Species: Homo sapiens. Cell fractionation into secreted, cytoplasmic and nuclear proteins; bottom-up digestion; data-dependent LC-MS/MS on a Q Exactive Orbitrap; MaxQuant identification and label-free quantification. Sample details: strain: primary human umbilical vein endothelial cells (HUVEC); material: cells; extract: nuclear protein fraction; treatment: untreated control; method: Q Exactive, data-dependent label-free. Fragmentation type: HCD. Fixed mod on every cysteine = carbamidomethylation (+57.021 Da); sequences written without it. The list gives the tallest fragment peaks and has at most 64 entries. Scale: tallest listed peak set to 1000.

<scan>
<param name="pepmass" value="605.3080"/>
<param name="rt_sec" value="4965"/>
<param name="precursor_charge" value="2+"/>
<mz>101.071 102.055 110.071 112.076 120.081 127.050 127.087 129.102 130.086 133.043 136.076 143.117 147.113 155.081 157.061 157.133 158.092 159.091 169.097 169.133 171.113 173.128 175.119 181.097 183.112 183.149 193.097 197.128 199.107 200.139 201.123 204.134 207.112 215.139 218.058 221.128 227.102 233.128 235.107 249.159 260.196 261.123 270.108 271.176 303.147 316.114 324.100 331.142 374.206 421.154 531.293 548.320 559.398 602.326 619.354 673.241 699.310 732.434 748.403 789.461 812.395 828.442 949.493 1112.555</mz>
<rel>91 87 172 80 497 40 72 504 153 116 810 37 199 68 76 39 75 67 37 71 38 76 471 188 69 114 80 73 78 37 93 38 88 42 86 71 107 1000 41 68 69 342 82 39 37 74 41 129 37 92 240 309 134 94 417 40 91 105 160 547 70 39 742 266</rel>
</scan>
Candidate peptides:
1. PYCGIAPYIR (high)
Molecular formula: C56H84N14O14S
Calculated monoisotopic mass: 1208.6012 Da
Mass error: +0.2 ppm
Matched intensity: 59%
Cleavages seen: 7 of 9
Source protein: U1 small nuclear ribonucleoprotein 70 kDa (SNRNP70, P08621)
Observed mass: 1208.601 Da
Order taken from the database: P7-I9
What each peak is: 133.043 imm. C(cam), 136.076 imm. Y, 143.117 internal-GI-28, 158.092 y1-17, 169.097 internal-AP, 171.113 internal-GI, 175.119 y1, 218.058 internal-CG, 233.128 a2, 261.123 b2, 271.176 y2-17, 324.100 internal-YC, 331.142 internal-CGI, 374.206 internal-PYI, 421.154 b3, 531.293 y4-17, 548.320 y4, 602.326 y5-17, 619.354 y5, 732.434 y6, 789.461 y7, 949.493 y8, 1112.555 y9